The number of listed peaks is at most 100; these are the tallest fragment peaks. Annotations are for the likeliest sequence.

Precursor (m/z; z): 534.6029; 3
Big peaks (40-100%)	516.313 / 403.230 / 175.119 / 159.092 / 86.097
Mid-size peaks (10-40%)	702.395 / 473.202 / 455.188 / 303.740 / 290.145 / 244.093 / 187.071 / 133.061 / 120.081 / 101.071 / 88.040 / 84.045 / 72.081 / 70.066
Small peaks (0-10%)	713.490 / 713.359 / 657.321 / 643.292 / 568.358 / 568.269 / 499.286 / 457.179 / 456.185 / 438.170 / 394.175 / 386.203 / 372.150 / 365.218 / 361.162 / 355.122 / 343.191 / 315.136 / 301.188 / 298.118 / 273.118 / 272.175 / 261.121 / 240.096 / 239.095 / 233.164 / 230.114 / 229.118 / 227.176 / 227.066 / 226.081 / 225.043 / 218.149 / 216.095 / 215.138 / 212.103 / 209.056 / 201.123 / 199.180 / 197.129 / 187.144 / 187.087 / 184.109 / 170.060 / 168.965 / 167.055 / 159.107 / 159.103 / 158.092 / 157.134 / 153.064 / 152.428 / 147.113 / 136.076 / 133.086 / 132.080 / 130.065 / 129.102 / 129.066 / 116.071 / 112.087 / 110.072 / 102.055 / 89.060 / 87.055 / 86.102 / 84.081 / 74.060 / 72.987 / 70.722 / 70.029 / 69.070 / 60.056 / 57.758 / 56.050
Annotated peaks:
74.060  T immonium
84.045  Q-NH3 immonium
86.097  L/I immonium
88.040  a1
101.071  Q immonium
112.087  R-NH3 immonium
158.092  y1-NH3
159.092  W immonium
175.119  y1
187.071  int(AD)
187.144  int(TL-CO)
197.129  int(TL-H2O)
199.180  int(IL-CO)
201.123  int(LD-CO)
212.103  int(QT-H2O)
215.138  int(TL)
216.095  a2
226.081  b2-H2O
227.066  b2-NH3
227.176  int(IL)
229.118  int(LD)
230.114  int(QT)
244.093  b2
273.118  y2-NH3
290.145  y2
343.191  y5-NH3++
355.122  b3-NH3
372.150  b3
386.203  y3-NH3
403.230  y3
455.188  b4-H2O
473.202  b4
499.286  y4-NH3
516.313  y4
568.269  b5-H2O
657.321  b6
702.395  y5
Proposed sequence: DQQTLADQWILDR
Match confidence: 99%
Share of listed intensity explained: 69%; From protein: Valine--tRNA ligase (valS, A0A3F3GZL7); Residues: 612-624

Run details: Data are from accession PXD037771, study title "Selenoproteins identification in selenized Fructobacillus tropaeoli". Sample from Fructobacillus tropaeoli. Sample conditions: strain: CRL 2034; material: cell-free extract; medium: MRSf; time: 24 h growth; extract: size-exclusion chromatography selenium peak fraction, trypsin digest. Peptides were generated by digestion with trypsin. MS instrument: Q Exactive HF | fragmentation: HCD.